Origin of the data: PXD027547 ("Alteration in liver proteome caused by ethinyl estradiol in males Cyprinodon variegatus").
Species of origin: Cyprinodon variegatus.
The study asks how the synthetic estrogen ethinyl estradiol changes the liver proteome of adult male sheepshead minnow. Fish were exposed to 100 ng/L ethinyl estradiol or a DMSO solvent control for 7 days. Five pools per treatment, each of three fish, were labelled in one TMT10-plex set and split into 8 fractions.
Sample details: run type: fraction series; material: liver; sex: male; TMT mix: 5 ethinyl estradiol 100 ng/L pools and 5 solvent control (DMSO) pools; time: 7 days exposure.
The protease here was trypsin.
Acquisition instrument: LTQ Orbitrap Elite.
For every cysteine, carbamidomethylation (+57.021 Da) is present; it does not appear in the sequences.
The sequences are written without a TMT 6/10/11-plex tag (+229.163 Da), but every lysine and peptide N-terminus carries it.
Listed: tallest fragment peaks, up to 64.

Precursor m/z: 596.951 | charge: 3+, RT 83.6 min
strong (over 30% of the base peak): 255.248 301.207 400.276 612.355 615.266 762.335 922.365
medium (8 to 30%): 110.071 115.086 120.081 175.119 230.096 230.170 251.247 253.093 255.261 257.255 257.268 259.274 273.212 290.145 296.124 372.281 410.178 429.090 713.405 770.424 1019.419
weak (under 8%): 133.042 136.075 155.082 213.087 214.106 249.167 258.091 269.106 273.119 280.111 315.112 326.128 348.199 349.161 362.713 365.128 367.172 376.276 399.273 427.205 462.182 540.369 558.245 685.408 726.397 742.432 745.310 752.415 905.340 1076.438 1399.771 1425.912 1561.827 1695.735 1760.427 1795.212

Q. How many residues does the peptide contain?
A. 14 residues.

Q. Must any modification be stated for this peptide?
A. No.

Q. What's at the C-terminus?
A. R (arginine).

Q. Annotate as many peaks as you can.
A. 175.119 = y1 +R; 290.145 = y2 +D; 427.205 = y3 +H; 214.106 = y3^2; 558.245 = y4 +M; 615.266 = y5 +G; 762.335 = y6 +F; 922.365 = y7 +C; 1019.419 = y8 +P; 1076.438 = y9 +G; 301.207 = b1 +A; 400.276 = b2 +V; 612.355 = b4 +PD; 713.405 = b5 +T; 770.424 = b6 +G; 273.119 = y2-NH3; 410.178 = y3-NH3; 745.310 = y6-NH3; 905.340 = y7-NH3; 752.415 = b6-H2O; 273.212 = a1; 372.281 = a2; 685.408 = a5; 742.432 = a6; 155.082 = internal GP; 213.087 = internal PD; 230.096 = internal PC-CO; 253.093 = internal HD; 258.091 = internal PC; 269.106 = internal MH; 315.112 = internal GPC; 326.128 = internal GMH; 365.128 = internal CFG; 462.182 = internal GPCF; 110.071 = imm(H); 120.081 = imm(F); 133.042 = imm(C(cam)); 230.170 = cleaved tag

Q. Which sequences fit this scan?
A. AVPDTGPCFGMHDR - near certain, 99%